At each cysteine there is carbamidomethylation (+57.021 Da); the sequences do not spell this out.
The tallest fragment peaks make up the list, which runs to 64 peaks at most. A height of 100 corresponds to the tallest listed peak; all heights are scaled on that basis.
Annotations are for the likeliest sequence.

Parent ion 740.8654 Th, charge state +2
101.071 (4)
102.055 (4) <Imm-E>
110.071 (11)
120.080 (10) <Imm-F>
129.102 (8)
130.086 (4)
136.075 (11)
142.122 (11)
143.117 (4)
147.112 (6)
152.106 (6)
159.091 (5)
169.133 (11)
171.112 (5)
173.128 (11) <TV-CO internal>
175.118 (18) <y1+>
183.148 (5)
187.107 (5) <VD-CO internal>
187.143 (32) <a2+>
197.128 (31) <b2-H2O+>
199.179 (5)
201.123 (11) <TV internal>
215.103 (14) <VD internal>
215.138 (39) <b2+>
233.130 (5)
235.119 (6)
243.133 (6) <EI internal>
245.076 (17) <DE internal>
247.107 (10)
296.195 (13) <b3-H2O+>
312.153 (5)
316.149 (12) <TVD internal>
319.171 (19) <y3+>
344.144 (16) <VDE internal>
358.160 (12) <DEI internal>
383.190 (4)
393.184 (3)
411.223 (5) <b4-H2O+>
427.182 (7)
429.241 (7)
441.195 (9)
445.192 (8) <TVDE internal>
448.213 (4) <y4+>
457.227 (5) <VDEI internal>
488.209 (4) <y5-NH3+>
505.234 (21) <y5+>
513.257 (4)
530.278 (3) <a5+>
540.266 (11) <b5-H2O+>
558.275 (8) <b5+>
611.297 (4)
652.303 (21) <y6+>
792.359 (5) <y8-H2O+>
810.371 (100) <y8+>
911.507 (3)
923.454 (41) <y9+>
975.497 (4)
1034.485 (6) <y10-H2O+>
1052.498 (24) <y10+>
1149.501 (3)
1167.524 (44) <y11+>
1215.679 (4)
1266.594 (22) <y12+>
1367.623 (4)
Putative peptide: LTVDEIASFGEGSR
Posterior probability: 0.99
Competing matches: nothing close
Mods: none
Calculated monoisotopic mass: 1479.7205 Da
Error: -2.9 ppm
Share of listed intensity explained: 77%
Backbone bonds with an ion: 10 of 13
Source protein: FYVE and coiled-coil domain-containing protein 1 (FYCO1, Q9BQS8)
Protein positions: 1352-1365
Species: Homo sapiens

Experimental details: The sample was taken from Homo sapiens. Recorded for this sample: run type: fraction series; strain: HCCLM3; material: cells; health: hepatocellular carcinoma; method: Q Exactive, data-dependent LC-MS/MS. The data were collected using HCD fragmentation.